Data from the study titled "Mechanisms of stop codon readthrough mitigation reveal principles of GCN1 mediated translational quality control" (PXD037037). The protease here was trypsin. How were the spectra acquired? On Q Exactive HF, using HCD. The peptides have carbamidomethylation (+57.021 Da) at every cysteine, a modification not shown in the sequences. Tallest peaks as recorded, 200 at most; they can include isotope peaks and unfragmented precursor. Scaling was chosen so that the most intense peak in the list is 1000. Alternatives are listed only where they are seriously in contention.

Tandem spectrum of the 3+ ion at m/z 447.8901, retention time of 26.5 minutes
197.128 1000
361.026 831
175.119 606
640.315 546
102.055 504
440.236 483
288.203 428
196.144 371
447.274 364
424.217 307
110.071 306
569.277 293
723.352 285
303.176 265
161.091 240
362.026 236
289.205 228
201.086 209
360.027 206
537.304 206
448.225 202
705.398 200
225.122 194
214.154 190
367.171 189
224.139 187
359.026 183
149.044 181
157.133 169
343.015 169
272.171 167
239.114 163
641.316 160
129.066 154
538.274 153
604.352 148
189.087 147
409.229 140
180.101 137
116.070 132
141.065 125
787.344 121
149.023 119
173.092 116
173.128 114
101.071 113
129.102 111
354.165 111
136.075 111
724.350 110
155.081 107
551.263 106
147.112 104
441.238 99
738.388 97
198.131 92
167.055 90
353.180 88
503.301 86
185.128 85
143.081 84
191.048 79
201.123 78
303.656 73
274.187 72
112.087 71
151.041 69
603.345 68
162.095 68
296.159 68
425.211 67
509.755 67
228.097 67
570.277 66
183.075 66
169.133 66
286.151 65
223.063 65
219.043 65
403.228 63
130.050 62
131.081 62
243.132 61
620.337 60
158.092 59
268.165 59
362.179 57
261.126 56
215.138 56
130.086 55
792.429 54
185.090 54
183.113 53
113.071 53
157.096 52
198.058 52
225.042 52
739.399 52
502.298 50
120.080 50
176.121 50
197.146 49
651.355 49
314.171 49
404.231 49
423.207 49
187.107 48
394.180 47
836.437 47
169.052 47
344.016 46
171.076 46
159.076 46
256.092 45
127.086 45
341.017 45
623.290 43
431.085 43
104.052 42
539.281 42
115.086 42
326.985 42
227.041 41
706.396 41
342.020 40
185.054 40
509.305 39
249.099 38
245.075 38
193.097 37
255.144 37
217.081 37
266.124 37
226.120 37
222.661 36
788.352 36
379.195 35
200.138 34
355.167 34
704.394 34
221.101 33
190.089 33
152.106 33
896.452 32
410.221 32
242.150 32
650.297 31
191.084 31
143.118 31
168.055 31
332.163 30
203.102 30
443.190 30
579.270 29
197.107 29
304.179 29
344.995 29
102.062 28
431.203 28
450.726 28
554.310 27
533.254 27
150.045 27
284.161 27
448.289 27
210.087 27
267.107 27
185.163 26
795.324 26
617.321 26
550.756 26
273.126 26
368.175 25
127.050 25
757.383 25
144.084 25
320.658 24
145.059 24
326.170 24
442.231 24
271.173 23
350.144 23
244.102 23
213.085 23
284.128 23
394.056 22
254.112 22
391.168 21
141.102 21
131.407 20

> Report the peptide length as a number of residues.
11 amino acid residues.

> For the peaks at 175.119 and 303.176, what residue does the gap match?
Between the peaks lies a gap of 128.057, matching glutamine (Q), for which the residue mass is 128.059.

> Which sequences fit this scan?
QLEALM[Oxidation]AEHQR
ID confidence: high, 99%

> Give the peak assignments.
101.071 (a(1)) | 102.055 (imm(E)) | 104.052 (imm(M)) | 110.071 (imm(H)) | 112.087 (imm(R-NH3)) | 158.092 (y(1)-NH3) | 175.119 (y(1)) | 176.121 (y(1)+i) | 214.154 (a(2)) | 224.139 (b(2)-H2O) | 225.122 (b(2)-NH3) | 242.150 (b(2)) | 286.151 (y(2)-NH3) | 296.159 (LEA-H2O internal) | 303.176 (y(2)) | 304.179 (y(2)+i) | 314.171 (LEA internal) | 320.658 (y(5)²⁺) | 332.163 (ALM[Oxidation] internal) | 353.180 (b(3)-H2O) | 354.165 (b(3)-NH3) | 355.167 (b(3)-NH3+i) | 362.179 (y(6)-CH4SO²⁺) | 394.180 (y(6)²⁺) | 423.207 (y(3)-NH3) | 424.217 (b(4)-H2O) | 440.236 (y(3)) | 441.238 (y(3)+i) | 442.231 (b(4)) | 450.726 (y(7)²⁺) | 537.304 (b(5)-H2O) | 550.756 (y(9)²⁺) | 551.263 (y(4)-H2O) | 569.277 (y(4)) | 570.277 (y(4)+i) | 623.290 (y(5)-NH3) | 640.315 (y(5)) | 641.316 (y(5)+i) | 723.352 (y(6)-CH4SO) | 724.350 (y(6)-CH4SO+i) | 787.344 (y(6)) | 788.352 (y(6)+i) | 836.437 (y(7)-CH4SO)

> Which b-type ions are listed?
b2 and b4.